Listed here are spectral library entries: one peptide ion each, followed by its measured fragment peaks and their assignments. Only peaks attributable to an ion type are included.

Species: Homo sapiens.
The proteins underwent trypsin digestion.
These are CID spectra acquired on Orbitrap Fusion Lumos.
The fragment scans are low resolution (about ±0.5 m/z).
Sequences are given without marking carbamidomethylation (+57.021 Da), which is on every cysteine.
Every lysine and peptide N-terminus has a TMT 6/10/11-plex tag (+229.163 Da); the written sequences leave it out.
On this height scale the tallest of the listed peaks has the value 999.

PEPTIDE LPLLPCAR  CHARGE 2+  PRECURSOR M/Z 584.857
(826.6,999) [y7], (343.3,353) [b1], (666.5,171) [b4], (315.3,165) [a1], (486.3,67) [y4-NH3], (503.3,53) [y4], (827.6,41) [y7 13C], (576.1,38) [parent-H2O^2],
(994.7,28) [b7], (923.7,21) [b6]
Probability correct: 99%

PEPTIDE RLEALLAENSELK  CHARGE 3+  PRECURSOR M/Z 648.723
(563.7,999) [b8^2], (618.5,843) [y3], (620.8,823) [b9^2], (376.3,636) [y1], (499.1,584) [b7^2], (489.4,564) [y2], (785.4,535) [b12^2], (463.6,516) [b6^2],
(728.3,413) [b11^2], (705.5,388) [y4], (407.0,340) [b5^2], (664.2,340) [b10^2], (819.5,220) [y5], (490.4,181) [y2 13C], (619.5,178) [y3 13C], (377.3,134) [y1 13C],
(996.7,122) [b7], (948.5,120) [y6], (812.6,98) [b5], (601.4,82) [y3-NH3], (1019.6,80) [y7]
Probability correct: 99%

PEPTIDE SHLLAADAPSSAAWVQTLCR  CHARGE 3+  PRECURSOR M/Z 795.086
(854.4,999) [b15^2], (688.8,859) [y12^2], (711.4,681) [b13^2], (505.1,550) [b8^2], (1008.7,539) [b8], (469.5,536) [b7^2], (677.4,518) [y5], (776.5,466) [y6],
(962.6,437) [y7], (676.2,434) [b12^2], (549.4,409) [y4], (1105.7,362) [b9], (1033.7,348) [y8], (1009.6,327) [b8 13C], (804.9,300) [b14^2], (777.5,290) [y6 13C],
(1034.6,286) [y8 13C], (678.4,216) [y5 13C], (1375.8,200) [y12], (335.2,196) [y2], (376.3,172) [b5^2], (937.7,128) [b7], (918.0,127) [b16^2], (550.4,123) [y4 13C],
(448.3,117) [y3], (724.3,106) [y13^2], (553.7,104) [b9^2], (1104.8,101) [y9], (640.7,87) [b11^2], (702.7,87) [b13-H2O^2], (938.6,79) [b7 13C], (751.6,75) [b5],
(454.3,71) [b2], (567.4,69) [b3], (822.7,68) [b6], (340.8,59) [b4^2], (411.9,56) [b6^2]
Probability correct: 99%